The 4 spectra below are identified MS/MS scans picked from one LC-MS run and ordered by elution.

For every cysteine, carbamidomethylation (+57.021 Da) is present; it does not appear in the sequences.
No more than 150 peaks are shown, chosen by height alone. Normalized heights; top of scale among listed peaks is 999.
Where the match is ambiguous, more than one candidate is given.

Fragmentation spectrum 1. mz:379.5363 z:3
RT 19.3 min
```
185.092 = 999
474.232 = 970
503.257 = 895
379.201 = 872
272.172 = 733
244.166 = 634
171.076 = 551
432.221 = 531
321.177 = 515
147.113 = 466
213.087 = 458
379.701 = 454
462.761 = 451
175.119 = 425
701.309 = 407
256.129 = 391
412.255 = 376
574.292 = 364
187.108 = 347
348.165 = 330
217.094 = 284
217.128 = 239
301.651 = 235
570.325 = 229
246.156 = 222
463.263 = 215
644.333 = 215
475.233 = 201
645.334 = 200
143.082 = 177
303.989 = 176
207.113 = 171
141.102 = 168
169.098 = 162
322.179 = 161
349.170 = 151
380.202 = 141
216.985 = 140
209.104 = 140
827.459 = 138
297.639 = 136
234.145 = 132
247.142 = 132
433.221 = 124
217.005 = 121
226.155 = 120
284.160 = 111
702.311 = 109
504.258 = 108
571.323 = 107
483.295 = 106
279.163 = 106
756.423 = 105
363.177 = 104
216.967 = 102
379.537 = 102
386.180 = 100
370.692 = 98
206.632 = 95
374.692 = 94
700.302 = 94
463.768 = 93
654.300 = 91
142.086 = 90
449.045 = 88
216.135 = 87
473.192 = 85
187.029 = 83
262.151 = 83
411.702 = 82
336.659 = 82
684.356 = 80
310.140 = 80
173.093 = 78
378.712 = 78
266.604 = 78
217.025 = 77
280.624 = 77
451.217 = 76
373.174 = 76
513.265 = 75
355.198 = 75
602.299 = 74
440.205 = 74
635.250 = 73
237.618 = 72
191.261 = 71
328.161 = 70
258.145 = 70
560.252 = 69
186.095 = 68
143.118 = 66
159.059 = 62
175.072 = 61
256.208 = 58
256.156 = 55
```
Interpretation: PDPSK(ac)SAPAPK, probability 95%
Monoisotopic mass: 1135.5873 Da | Protein's organism: Bos taurus
Ions assigned:
143.12	Imm-K(ac)
147.11	y1
185.09	a2
186.10	a2 isotope
206.63	y4²⁺
213.09	b2
226.16	y2-H2O
244.17	y2
256.13	internal SAP
310.14	b3
355.20	internal PSK(ac)
363.18	b7²⁺
379.54	parent³⁺
411.70	b8²⁺
412.26	y4
462.76	y9²⁺
463.26	y9²⁺ isotope
463.77	y9²⁺ 2nd isotope
483.30	y5
513.27	internal PSK(ac)SA
570.33	y6
827.46	y8

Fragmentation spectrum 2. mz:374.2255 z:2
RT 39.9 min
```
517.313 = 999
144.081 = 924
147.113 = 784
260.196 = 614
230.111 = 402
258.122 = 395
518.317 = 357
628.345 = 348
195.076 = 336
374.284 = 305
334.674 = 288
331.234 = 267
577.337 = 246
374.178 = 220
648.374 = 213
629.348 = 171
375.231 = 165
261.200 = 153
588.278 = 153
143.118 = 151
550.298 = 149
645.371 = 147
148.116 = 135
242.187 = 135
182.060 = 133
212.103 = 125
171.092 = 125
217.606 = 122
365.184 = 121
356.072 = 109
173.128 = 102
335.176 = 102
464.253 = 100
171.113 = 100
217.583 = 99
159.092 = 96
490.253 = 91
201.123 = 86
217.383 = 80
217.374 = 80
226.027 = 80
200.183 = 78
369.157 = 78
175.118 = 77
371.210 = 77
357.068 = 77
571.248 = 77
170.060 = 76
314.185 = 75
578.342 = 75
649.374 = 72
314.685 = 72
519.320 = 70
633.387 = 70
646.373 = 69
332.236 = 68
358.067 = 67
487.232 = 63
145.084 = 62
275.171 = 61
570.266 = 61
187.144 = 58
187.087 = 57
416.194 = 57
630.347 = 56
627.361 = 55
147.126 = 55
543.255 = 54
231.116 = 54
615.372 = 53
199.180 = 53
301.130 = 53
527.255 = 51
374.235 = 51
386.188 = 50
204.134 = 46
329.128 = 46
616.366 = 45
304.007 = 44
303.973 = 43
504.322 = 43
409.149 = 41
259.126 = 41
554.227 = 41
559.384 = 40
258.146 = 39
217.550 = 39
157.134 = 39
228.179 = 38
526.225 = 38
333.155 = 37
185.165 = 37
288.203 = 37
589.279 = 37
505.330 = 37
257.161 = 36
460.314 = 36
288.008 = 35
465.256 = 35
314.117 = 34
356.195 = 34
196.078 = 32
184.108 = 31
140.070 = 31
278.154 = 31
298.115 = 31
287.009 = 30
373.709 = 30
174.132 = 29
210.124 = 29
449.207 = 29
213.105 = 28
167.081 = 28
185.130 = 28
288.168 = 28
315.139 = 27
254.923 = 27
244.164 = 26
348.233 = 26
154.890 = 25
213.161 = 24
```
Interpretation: VAIVSMK, probability 99%
Monoisotopic mass: 746.4360 Da | Protein's organism: Bos taurus
Ions assigned:
143.12	a2
147.11	y1
148.12	y1 isotope
171.11	b2
278.15	y2
365.18	y3
464.25	y4
465.26	y4 isotope
577.34	y5
578.34	y5 isotope
648.37	y6
649.37	y6 isotope

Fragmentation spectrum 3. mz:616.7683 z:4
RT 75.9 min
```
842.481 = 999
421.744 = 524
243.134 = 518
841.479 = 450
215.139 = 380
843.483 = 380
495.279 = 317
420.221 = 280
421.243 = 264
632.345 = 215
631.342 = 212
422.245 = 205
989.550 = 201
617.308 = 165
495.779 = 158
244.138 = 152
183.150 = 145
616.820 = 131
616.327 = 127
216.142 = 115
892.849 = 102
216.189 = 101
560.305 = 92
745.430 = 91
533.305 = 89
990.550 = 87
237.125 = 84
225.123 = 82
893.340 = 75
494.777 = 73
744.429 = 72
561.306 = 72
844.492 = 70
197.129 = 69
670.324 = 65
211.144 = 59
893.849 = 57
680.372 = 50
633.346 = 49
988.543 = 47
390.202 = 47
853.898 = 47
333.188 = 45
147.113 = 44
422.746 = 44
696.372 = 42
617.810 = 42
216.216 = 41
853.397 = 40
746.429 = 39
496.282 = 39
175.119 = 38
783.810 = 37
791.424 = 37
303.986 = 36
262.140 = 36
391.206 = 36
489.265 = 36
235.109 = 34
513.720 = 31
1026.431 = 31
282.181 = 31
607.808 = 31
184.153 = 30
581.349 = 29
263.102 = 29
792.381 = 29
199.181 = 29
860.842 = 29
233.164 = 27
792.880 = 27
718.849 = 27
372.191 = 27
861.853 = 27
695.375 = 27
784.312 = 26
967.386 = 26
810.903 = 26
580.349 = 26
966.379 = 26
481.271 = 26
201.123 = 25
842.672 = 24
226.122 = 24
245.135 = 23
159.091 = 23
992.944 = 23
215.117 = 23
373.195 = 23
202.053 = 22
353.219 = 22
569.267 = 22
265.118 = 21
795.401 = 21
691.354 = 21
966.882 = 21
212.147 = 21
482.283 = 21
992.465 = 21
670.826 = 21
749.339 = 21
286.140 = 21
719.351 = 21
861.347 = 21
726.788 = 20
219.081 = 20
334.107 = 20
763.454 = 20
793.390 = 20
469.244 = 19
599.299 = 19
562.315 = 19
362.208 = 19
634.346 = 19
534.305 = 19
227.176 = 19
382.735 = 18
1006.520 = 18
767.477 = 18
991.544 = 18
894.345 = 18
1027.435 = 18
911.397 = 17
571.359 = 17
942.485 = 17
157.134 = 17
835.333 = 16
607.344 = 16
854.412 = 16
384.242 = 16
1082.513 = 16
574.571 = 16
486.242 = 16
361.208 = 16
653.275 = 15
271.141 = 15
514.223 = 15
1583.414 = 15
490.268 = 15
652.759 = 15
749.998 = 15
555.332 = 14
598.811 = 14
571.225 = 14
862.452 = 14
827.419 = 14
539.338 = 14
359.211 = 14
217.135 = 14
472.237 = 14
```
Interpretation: AM(ox)DFYDPERHDEFDFISGTR, probability 90%
Monoisotopic mass: 2463.0437 Da | Protein's organism: Bos taurus
Ions assigned:
175.12	y1
219.08	b2
333.19	y3
334.11	b3
420.22	y4
533.31	y5
534.31	y5 isotope
569.27	y14³⁺
680.37	y6
749.34	y18³⁺
795.40	y7
835.33	b13²⁺
853.40	y14²⁺
853.90	y14²⁺ isotope
892.85	b14²⁺
966.38	b15²⁺
966.88	b15²⁺ isotope
967.39	b15²⁺ 2nd isotope
Likely also present: ELFPIAAQVDK [z=2] - y1 147.11, b2 243.13, y2 262.14, y3 361.21, b3 390.20, y4 489.27, y5 560.31, y6 631.34, y7 744.43, y8 841.48, y9 988.54

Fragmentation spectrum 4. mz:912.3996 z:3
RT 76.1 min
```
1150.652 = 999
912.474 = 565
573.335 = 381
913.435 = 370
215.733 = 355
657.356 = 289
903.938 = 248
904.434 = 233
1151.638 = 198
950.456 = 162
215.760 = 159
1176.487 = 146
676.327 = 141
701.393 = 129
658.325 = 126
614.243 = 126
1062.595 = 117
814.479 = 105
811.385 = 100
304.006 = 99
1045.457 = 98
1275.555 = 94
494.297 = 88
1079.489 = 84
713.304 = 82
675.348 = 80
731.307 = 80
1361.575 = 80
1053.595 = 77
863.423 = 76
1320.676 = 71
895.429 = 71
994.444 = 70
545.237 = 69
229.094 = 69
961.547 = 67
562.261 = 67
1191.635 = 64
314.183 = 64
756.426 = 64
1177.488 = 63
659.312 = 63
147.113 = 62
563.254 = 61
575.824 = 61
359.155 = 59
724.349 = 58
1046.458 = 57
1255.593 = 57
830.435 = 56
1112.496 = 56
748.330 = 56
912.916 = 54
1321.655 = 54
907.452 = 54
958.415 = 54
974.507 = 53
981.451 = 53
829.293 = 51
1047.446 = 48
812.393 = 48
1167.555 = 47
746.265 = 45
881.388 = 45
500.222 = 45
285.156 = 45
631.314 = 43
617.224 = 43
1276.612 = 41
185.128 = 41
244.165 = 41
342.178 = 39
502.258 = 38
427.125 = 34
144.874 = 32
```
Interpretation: GGNIGYGEPSDQADVVMSM(ox)STDDFVK, probability 98%
Monoisotopic mass: 2734.1738 Da | Protein's organism: Bos taurus
Ions assigned:
147.11	y1
229.09	b3
314.18	a4
342.18	b4
545.24	b6-NH3
562.26	b6
724.35	y6
731.31	b8-NH3
748.33	b8
811.39	y7
812.39	y7 isotope
958.42	y8
981.45	y9-CH4SO
994.44	y18²⁺
1045.46	y9
1046.46	y9 isotope
1047.45	b11
1112.50	y10-CH4SO
1176.49	y10
1177.49	y10 isotope
1275.56	y11
1361.58	b14
Likely also present: QFNDEETFLQPSLTR [z=2] - y5 573.34, y6 701.39, y7 814.48, y8 961.55, y9 1062.60, y10 1191.64, y11 1320.68

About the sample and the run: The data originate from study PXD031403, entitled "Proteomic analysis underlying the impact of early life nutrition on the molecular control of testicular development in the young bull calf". Sampled organism(s): Bos taurus. The peptides result from digestion with trypsin. The instrument was Q Exactive, and the fragmentation method was HCD.